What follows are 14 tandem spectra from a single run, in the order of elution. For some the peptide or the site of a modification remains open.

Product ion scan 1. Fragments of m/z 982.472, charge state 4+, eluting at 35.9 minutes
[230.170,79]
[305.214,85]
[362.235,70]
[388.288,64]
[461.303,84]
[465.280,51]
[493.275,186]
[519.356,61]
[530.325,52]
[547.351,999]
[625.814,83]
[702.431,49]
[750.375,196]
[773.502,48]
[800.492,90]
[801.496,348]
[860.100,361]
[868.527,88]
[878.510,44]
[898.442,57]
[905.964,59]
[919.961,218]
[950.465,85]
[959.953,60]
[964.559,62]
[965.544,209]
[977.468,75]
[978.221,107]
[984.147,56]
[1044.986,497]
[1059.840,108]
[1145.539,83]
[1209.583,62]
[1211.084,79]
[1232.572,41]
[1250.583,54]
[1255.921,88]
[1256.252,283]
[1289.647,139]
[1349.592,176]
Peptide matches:
* (+304.21)-GMP(+15.99)GSP(+15.99)GGP(+15.99)GSDGK(+304.21)P(+15.99)GPP(+15.99)GSQGESGRP(+15.99)GPP(+15.99)GPSGPR - 0.40
Explained peaks:
| m/z | ion |
|---|---|
| 950.465 | y10 |
| 625.814 | y13 2+ +SGR |
| 959.953 | y20 2+ |
| 1044.986 | y22 2+ +P(+15.99)G |
| 1289.647 | y24 2+ +GK(+304.21) |
| 860.100 | y24 3+ |
| 898.442 | y25 3+ +D |
| 984.147 | y28 3+ +P(+15.99)GS |
| 1059.840 | y31 3+ +P(+15.99)GG |
| 1145.539 | y34 3+ +P(+15.99)GS |
| 362.235 | b1 +(+304.21)-G |
| 493.275 | b2 +M |
| 750.375 | b5 +P(+15.99)GS |
| 977.468 | b8 +P(+15.99)GG |
| 1349.592 | b12 |
| 919.961 | b14 2+ +GK(+304.21) |
| 465.280 | a2 |
| 978.221 | precursor-NH3 4+ |
| 305.214 | tag ion |

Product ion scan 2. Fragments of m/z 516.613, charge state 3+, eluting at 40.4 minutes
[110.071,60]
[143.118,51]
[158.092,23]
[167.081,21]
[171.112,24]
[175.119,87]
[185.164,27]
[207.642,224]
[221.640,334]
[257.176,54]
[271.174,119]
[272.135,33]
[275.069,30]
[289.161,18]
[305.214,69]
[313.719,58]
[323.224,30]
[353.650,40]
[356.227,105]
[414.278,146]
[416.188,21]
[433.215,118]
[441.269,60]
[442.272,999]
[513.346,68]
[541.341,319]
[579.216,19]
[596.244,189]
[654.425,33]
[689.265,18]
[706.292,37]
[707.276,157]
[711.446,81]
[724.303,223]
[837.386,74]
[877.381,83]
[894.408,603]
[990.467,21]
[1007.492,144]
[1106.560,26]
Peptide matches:
* (+304.21)-HVIGLQM(+31.99)GSNR - 0.90
Chemical formula: C58[13C]7H111N19[15N]2O20S
Theoretical neutral mass: 1546.8211 Da
Explained intensity: 89%
Source protein: Transgelin (TAGLN, Q01995)
Residues: 173-183
Organism: Homo sapiens
Residues the ladder does not order: G8-S9
Explained peaks:
| m/z | ion |
|---|---|
| 175.119 | y1 +R |
| 289.161 | y2 +N |
| 433.215 | y4 +GS |
| 596.244 | y5 +M(+31.99) |
| 724.303 | y6 +Q |
| 837.386 | y7 +L |
| 894.408 | y8 +G |
| 1007.492 | y9 +I |
| 1106.560 | y10 +V |
| 442.272 | b1 +(+304.21)-H |
| 221.640 | b1 2+ |
| 541.341 | b2 +V |
| 271.174 | b2 2+ |
| 654.425 | b3 +I |
| 711.446 | b4 +G |
| 356.227 | b4 2+ |
| 158.092 | y1-NH3 |
| 272.135 | y2-NH3 |
| 416.188 | y4-NH3 |
| 579.216 | y5-NH3 |
| 706.292 | y6-H2O |
| 707.276 | y6-NH3 |
| 353.650 | y6-H2O 2+ |
| 877.381 | y8-NH3 |
| 990.467 | y9-NH3 |
| 414.278 | a1 |
| 513.346 | a2 |
| 143.118 | internal-IG-CO |
| 171.112 | internal-IG |
| 110.071 | H immonium |
| 305.214 | tag ion |

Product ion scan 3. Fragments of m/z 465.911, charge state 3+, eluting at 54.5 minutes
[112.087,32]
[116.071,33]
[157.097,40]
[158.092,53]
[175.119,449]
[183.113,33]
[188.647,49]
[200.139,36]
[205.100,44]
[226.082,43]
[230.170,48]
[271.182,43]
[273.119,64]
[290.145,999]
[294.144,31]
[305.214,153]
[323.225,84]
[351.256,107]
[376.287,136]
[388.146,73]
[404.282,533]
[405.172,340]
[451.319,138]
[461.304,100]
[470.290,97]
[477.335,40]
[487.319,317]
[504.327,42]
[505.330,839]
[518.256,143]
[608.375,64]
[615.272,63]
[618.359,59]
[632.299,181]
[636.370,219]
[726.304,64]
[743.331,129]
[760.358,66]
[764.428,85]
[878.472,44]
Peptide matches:
* (+304.21)-VTMQNLN(+0.98)DR - 0.99
Chemical formula: C51[13C]7H99N15[15N]2O20S
Theoretical neutral mass: 1394.7149 Da
Explained intensity: 83%
Residues the ladder does not order: none
Explained peaks:
| m/z | ion |
|---|---|
| 175.119 | y1 +R |
| 290.145 | y2 +D |
| 405.172 | y3 +N(+0.98) |
| 518.256 | y4 +L |
| 632.299 | y5 +N |
| 760.358 | y6 +Q |
| 404.282 | b1 +(+304.21)-V |
| 505.330 | b2 +T |
| 636.370 | b3 +M |
| 764.428 | b4 +Q |
| 878.472 | b5 +N |
| 158.092 | y1-NH3 |
| 273.119 | y2-NH3 |
| 388.146 | y3-NH3 |
| 615.272 | y5-NH3 |
| 743.331 | y6-NH3 |
| 487.319 | b2-H2O |
| 618.359 | b3-H2O |
| 376.287 | a1 |
| 477.335 | a2 |
| 608.375 | a3 |
| 112.087 | R-NH3 immonium |
| 305.214 | tag ion |

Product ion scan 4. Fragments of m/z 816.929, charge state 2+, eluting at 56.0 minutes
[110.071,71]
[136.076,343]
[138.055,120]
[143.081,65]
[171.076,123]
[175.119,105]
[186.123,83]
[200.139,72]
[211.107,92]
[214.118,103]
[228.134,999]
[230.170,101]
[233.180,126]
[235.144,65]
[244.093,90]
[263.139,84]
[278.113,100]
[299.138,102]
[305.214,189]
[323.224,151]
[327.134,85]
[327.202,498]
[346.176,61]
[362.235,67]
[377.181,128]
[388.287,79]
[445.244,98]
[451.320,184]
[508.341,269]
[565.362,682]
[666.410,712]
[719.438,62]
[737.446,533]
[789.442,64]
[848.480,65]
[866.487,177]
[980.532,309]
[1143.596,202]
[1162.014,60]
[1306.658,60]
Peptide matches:
* INVYYNEATGGK(+304.21) - 0.99
Chemical formula: C67[13C]7H114N16[15N]2O23
Theoretical neutral mass: 1631.8480 Da
Explained intensity: 83%
Source protein: Tubulin beta-4B chain (TUBB4B, P68371)
Residues: 47-58
Organism: Homo sapiens
Residues the ladder does not order: I1-N2
Explained peaks:
| m/z | ion |
|---|---|
| 451.320 | y1 +K(+304.21) |
| 508.341 | y2 +G |
| 565.362 | y3 +G |
| 666.410 | y4 +T |
| 737.446 | y5 +A |
| 866.487 | y6 +E |
| 980.532 | y7 +N |
| 1143.596 | y8 +Y |
| 1306.658 | y9 +Y |
| 228.134 | b2 +IN |
| 327.202 | b3 +V |
| 719.438 | y5-H2O |
| 848.480 | y6-H2O |
| 211.107 | b2-NH3 |
| 200.139 | a2 |
| 186.123 | internal-NV-CO |
| 214.118 | internal-NV |
| 235.144 | internal-VY-CO |
| 244.093 | internal-NE |
| 263.139 | internal-VY |
| 278.113 | internal-YN |
| 299.138 | internal-YY-CO |
| 327.134 | internal-YY |
| 377.181 | internal-NVY |
| 136.076 | Y immonium |
| 305.214 | tag ion |

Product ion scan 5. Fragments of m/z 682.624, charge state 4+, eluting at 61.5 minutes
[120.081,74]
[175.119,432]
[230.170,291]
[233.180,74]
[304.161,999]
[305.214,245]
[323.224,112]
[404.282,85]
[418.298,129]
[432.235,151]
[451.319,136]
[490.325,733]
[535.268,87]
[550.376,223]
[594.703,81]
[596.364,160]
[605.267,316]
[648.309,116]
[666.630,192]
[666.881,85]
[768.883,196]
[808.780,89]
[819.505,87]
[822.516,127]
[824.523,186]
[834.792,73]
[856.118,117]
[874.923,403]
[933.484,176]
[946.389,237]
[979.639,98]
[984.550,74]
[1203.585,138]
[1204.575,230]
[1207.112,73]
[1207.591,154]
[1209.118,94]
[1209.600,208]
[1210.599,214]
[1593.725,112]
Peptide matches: no confident match

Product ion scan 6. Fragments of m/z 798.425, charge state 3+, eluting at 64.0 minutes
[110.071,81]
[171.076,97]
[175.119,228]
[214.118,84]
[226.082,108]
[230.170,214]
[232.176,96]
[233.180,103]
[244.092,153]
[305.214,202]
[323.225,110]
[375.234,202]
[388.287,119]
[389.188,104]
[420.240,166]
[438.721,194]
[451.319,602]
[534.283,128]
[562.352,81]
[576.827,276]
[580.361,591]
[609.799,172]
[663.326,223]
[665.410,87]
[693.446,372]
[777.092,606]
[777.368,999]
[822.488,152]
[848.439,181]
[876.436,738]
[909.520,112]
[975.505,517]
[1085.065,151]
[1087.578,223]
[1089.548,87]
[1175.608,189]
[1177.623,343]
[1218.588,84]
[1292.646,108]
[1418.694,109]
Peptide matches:
* (+304.21)-DNAK(+304.21)N(+0.98)SLYLQM(+15.99)N(+0.98)SLR - 0.45
* (+304.21)-DNAK(+304.21)N(+0.98)SLYLQ(+0.98)M(+15.99)NSLR - 0.10
The peaks do not settle the modification site.
Explained peaks, taking the likeliest candidate:
| m/z | ion |
|---|---|
| 175.119 | y1 +R |
| 375.234 | y3 +SL |
| 420.240 | b1 +(+304.21)-D |
| 534.283 | b2 +N |
| 576.827 | b5 2+ +AK(+304.21)N(+0.98) |
| 1177.623 | y10-CH4SO |
| 1292.646 | y11-CH4SO |
| 777.092 | precursor-CH4SO 3+ |
| 305.214 | tag ion |

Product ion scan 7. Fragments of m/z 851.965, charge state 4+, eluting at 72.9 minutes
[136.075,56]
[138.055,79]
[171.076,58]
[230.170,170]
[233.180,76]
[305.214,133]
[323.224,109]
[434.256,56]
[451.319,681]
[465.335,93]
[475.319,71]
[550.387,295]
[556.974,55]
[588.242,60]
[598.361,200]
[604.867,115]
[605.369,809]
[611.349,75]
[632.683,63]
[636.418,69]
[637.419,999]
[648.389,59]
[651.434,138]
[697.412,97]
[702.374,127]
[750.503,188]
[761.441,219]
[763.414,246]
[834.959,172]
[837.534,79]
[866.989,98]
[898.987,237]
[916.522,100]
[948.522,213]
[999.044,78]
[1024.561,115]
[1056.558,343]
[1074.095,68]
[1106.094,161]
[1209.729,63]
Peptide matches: unassigned

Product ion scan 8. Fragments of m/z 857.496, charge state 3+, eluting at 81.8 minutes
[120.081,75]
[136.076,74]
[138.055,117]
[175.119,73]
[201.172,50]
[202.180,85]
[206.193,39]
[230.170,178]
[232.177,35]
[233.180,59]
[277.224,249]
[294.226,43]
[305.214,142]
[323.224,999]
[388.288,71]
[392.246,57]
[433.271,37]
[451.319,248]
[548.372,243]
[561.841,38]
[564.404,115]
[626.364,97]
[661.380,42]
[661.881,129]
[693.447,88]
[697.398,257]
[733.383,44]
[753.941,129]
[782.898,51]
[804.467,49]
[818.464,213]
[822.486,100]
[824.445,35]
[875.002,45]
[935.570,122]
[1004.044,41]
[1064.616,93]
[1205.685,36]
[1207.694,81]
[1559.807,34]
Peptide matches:
* (+304.21)-QK(+304.21)QQ(+0.98)EAALELEELK(+304.21) - 0.45
* (+304.21)-QK(+304.21)Q(+0.98)QEAALELEELK(+304.21) - 0.40
* (+304.21)-Q(+0.98)K(+304.21)QQEAALELEELK(+304.21) - 0.15
The peaks do not settle the modification site.
Source protein: Caldesmon (CALD1, Q05682)
Residues: 556-569
Organism: Homo sapiens
Explained peaks, taking the likeliest candidate:
| m/z | ion |
|---|---|
| 451.319 | y1 +K(+304.21) |
| 564.404 | y2 +L |
| 693.447 | y3 +E |
| 822.486 | y4 +E |
| 935.570 | y5 +L |
| 1064.616 | y6 +E |
| 433.271 | b1 +(+304.21)-Q |
| 561.841 | b4 2+ +K(+304.21)QQ(+0.98) |
| 626.364 | b5 2+ +E |
| 661.881 | b6 2+ +A |
| 697.398 | b7 2+ +A |
| 753.941 | b8 2+ +L |
| 818.464 | b9 2+ +E |
| 875.002 | b10 2+ +L |
| 1004.044 | b12 2+ +EE |
| 305.214 | tag ion |

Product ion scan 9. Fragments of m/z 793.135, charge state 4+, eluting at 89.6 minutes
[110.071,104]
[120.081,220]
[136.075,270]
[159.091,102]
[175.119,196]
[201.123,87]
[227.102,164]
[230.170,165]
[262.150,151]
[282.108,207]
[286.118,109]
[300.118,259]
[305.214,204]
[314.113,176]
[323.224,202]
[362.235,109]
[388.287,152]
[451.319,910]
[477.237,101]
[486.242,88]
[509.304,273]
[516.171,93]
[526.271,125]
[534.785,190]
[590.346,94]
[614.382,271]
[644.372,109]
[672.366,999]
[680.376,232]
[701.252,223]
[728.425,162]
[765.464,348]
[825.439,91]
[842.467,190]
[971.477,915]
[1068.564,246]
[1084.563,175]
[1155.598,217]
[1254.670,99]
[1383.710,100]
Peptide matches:
* (+304.21)-GFYPSDISVEWESN(+0.98)GQPENNYK(+304.21) - 0.85
Chemical formula: C130[13C]14H207N29[15N]4O47
Theoretical neutral mass: 3168.5173 Da
Explained intensity: 69%
Source protein: Immunoglobulin heavy constant gamma 2 (IGHG2, P01859)
Residues: 250-271
Organism: Homo sapiens
Residues the ladder does not order: P4-D6, S8-Q16, P17-E18
Explained peaks:
| m/z | ion |
|---|---|
| 451.319 | y1 +K(+304.21) |
| 614.382 | y2 +Y |
| 728.425 | y3 +N |
| 842.467 | y4 +N |
| 1068.564 | y6 +PE |
| 534.785 | y6 2+ |
| 362.235 | b1 +(+304.21)-G |
| 509.304 | b2 +F |
| 672.366 | b3 +Y |
| 971.477 | b6 +PSD |
| 1084.563 | b7 +I |
| 825.439 | y4-NH3 |
| 526.271 | y6-NH3 2+ |
| 644.372 | a3 |
| 201.123 | internal-IS |
| 227.102 | internal-PE |
| 282.108 | internal-PSD-H2O |
| 300.118 | internal-PSD |
| 120.081 | F immonium |
| 136.075 | Y immonium |
| 159.091 | W immonium |
| 305.214 | tag ion |

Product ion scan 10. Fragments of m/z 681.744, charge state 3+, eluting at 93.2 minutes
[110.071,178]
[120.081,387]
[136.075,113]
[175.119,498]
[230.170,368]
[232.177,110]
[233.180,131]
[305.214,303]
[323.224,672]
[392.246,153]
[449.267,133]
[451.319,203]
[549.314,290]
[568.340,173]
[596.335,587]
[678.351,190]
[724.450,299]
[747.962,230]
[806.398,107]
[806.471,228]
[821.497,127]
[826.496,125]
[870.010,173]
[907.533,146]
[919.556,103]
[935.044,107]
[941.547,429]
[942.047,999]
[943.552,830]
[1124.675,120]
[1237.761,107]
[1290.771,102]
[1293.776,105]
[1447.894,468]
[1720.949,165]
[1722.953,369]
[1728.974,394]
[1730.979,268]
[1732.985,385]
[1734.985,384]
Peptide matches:
* (+304.21)-SGFPLLK(+304.21)E(+14.02)FVQR - 0.90
Chemical formula: C84[13C]14H157N19[15N]4O23
Theoretical neutral mass: 2042.2174 Da
Explained intensity: 38%
Source protein: Collagen alpha-3(VI) chain (COL6A3, P12111)
Residues: 1042-1053
Organism: Homo sapiens
Residues the ladder does not order: P4-L5, K7-E8, V10-Q11
Explained peaks:
| m/z | ion |
|---|---|
| 175.119 | y1 +R |
| 549.314 | y4 +FVQ |
| 1124.675 | y6 +K(+304.21)E(+14.02) |
| 1237.761 | y7 +L |
| 1447.894 | y9 +PL |
| 724.450 | y9 2+ |
| 826.496 | y11 2+ +GF |
| 392.246 | b1 +(+304.21)-S |
| 449.267 | b2 +G |
| 596.335 | b3 +F |
| 806.471 | b5 +PL |
| 919.556 | b6 +L |
| 747.962 | b8 2+ +K(+304.21)E(+14.02) |
| 821.497 | b9 2+ +F |
| 568.340 | a3 |
| 120.081 | F immonium |
| 305.214 | tag ion |

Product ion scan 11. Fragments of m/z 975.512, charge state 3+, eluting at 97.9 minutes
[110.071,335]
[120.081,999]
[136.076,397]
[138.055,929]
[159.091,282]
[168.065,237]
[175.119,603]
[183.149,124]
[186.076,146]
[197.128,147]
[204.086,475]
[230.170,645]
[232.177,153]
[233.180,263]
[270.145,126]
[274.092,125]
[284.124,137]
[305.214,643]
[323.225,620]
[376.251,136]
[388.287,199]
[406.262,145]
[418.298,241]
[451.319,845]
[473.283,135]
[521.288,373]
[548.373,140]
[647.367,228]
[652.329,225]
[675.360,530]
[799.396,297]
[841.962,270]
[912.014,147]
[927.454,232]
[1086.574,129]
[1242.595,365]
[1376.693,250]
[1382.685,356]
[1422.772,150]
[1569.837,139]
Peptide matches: unknown

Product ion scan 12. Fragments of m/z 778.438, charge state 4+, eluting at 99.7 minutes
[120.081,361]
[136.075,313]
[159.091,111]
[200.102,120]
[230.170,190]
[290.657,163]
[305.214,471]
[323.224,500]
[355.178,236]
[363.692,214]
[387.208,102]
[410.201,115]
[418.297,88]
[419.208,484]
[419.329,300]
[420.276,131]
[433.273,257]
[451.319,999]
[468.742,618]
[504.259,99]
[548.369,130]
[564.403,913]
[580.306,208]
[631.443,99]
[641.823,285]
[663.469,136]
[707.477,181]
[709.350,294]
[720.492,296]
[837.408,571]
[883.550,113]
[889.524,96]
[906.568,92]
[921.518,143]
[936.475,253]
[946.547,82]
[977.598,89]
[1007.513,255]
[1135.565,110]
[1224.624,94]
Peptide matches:
* (+304.21)-QM(+15.99)EQVAQFLK(+304.21)AAE(+14.02)DYGVIK(+304.21) - 0.40
* (+304.21)-QM(+15.99)EQVAQFLK(+304.21)AAED(+14.02)YGVIK(+304.21) - 0.40
The peaks do not settle the modification site.
Explained peaks, taking the likeliest candidate:
| m/z | ion |
|---|---|
| 451.319 | y1 +K(+304.21) |
| 564.403 | y2 +I |
| 663.469 | y3 +V |
| 720.492 | y4 +G |
| 883.550 | y5 +Y |
| 433.273 | b1 +(+304.21)-Q |
| 580.306 | b2 +M(+15.99) |
| 709.350 | b3 +E |
| 837.408 | b4 +Q |
| 936.475 | b5 +V |
| 1007.513 | b6 +A |
| 1135.565 | b7 +Q |
| 1224.624 | b16 2+ |
| 200.102 | internal-AQ |
| 120.081 | F immonium |
| 136.075 | Y immonium |
| 305.214 | tag ion |

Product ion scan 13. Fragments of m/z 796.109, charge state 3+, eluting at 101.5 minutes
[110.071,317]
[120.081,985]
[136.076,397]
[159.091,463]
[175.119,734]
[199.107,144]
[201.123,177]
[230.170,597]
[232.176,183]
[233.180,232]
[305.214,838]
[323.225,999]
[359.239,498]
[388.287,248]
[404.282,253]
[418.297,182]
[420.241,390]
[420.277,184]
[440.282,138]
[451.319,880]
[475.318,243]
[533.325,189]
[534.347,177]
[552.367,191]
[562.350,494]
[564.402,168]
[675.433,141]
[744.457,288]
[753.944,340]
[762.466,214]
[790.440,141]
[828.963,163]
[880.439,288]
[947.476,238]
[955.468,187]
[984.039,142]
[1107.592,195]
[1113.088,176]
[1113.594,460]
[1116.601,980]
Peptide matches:
* (+304.21)-DLMTDLK(+304.21)SE(+14.02)ISGDLAR - 0.15
* (+304.21)-DLMTDLK(+304.21)SEISGD(+14.02)LAR - 0.10
The peaks do not settle the modification site.
Explained peaks, taking the likeliest candidate:
| m/z | ion |
|---|---|
| 175.119 | y1 +R |
| 359.239 | y3 +LA |
| 753.944 | y11 2+ |
| 984.039 | y15 2+ |
| 420.241 | b1 +(+304.21)-D |
| 533.325 | b2 +L |
| 880.439 | b5 +MTD |
| 790.440 | precursor-NH3 3+ |
| 305.214 | tag ion |

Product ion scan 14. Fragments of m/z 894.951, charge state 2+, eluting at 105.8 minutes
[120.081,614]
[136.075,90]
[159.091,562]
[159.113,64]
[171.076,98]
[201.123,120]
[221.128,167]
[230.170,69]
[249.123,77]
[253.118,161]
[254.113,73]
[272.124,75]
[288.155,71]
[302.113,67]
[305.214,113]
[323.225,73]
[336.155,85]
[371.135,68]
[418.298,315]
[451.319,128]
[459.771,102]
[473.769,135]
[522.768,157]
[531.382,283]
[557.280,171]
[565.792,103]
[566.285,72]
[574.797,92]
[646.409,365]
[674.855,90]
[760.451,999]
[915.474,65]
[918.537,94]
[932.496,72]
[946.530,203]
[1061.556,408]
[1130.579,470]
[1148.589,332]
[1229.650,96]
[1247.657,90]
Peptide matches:
* (+304.21)-LLDNWDSVTSTFS - 0.99
Chemical formula: C74[13C]7H122N16[15N]2O27
Theoretical neutral mass: 1787.8902 Da
Explained intensity: 76%
Source protein: Apolipoprotein A-I (APOA1, P02647)
Residues: 70-82
Organism: Homo sapiens
Residues the ladder does not order: T9-T11, F12-S13
Explained peaks:
| m/z | ion |
|---|---|
| 253.118 | y2 +FS |
| 418.298 | b1 +(+304.21)-L |
| 531.382 | b2 +L |
| 646.409 | b3 +D |
| 760.451 | b4 +N |
| 946.530 | b5 +W |
| 1061.556 | b6 +D |
| 1148.589 | b7 +S |
| 1247.657 | b8 +V |
| 336.155 | y3-H2O |
| 1130.579 | b7-H2O |
| 1229.650 | b8-H2O |
| 918.537 | a5 |
| 201.123 | internal-VT |
| 221.128 | internal-TF-CO |
| 249.123 | internal-TF |
| 288.155 | internal-SVT |
| 302.113 | internal-WD |
| 120.081 | F immonium |
| 159.091 | W immonium |
| 305.214 | tag ion |

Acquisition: The biological source of the sample is Homo sapiens. Peptides were generated by digestion with trypsin. The spectra come from Orbitrap Exploris 480, and fragmentation was by HCD.